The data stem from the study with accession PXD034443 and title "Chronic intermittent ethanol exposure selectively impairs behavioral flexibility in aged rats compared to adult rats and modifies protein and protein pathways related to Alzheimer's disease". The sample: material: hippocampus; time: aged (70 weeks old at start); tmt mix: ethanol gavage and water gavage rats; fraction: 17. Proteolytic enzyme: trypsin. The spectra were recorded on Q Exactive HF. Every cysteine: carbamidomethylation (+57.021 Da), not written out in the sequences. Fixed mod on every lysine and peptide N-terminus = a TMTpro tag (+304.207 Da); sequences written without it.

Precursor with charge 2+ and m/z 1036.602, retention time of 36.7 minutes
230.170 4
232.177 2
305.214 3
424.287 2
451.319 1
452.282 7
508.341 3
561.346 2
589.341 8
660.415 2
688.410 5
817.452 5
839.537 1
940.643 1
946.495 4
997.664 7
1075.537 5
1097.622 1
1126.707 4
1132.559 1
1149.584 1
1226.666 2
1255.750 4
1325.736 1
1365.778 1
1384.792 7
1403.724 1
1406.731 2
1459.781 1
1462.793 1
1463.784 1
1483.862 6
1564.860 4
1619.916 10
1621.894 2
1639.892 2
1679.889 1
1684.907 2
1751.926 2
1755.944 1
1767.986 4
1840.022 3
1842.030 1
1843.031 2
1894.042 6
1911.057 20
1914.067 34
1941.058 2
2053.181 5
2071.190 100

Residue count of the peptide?
10 residues in total.

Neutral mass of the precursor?
2071.189 Da, the result of (m/z minus 1.00728) times 2.

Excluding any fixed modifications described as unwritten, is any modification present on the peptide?
No reportable modification.

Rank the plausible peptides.
FHVEEEGKGK
Estimated probability: 0.99

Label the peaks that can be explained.
| m/z | ion |
|---|---|
| 451.319 | y_1 |
| 508.341 | y_2 |
| 940.643 | y_3 |
| 997.664 | y_4 |
| 1126.707 | y_5 |
| 1255.750 | y_6 |
| 1384.792 | y_7 |
| 1483.862 | y_8 |
| 452.282 | b_1 |
| 589.341 | b_2 |
| 688.410 | b_3 |
| 817.452 | b_4 |
| 946.495 | b_5 |
| 1075.537 | b_6 |
| 1132.559 | b_7 |
| 1564.860 | b_8 |
| 1621.894 | b_9 |
| 424.287 | a_1 |
| 561.346 | a_2 |
| 660.415 | a_3 |
| 305.214 | whole tag |

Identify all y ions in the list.
y1, y2, y3, y4, y5, y6, y7 and y8.

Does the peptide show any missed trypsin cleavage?
Yes, 1: after K8.

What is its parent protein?
Phosphoglycerate kinase 1 (Pgk1, P16617), residues 124 to 133 (shared; other genes: 1).